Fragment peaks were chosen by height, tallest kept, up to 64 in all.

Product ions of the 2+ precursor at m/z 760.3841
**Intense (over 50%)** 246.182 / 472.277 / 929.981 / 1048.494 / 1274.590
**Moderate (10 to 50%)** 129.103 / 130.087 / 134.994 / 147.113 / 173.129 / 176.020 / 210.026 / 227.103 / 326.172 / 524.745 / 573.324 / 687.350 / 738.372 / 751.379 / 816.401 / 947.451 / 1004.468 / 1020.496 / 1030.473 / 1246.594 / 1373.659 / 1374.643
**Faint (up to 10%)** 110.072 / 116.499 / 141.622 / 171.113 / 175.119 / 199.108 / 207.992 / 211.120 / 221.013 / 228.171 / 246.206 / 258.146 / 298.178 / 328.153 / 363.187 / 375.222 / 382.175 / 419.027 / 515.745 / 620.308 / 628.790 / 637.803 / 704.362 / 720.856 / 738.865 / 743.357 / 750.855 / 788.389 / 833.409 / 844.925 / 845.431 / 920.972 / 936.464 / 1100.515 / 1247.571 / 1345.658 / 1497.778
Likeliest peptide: ARMNTLEMTPEVK [confident, 99%]
Observed mass: 1518.754 Da; Residues the ladder does not order: A1-L6
Explained peaks:
m/z 129.103: y1-H2O
m/z 130.087: y1-NH3
m/z 147.113: y1
m/z 171.113: internal TP-CO
m/z 199.108: internal TP
m/z 211.120: b2-NH3
m/z 227.103: internal PE
m/z 228.171: y2-H2O
m/z 246.182: y2
m/z 326.172: internal PEV
m/z 328.153: internal TPE
m/z 375.222: y3
m/z 472.277: y4
m/z 515.745: b9-H2O++
m/z 524.745: b9++
m/z 573.324: y5
m/z 628.790: b11-H2O++
m/z 637.803: b11++
m/z 704.362: y6
m/z 751.379: p-H2O++
m/z 816.401: b7
m/z 833.409: y7
m/z 947.451: b8
m/z 1020.496: a9
m/z 1030.473: b9-H2O
m/z 1048.494: b9
m/z 1246.594: a11
m/z 1274.590: b11
m/z 1345.658: a12
m/z 1373.659: b12

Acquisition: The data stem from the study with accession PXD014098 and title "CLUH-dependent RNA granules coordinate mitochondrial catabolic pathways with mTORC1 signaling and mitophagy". The sample was prepared from Mus musculus. Experimental condition: material: primary hepatocytes; genotype: liver-specific Cluh knockout. Digestion protease: trypsin. The spectra come from Q Exactive, and fragmentation was by HCD.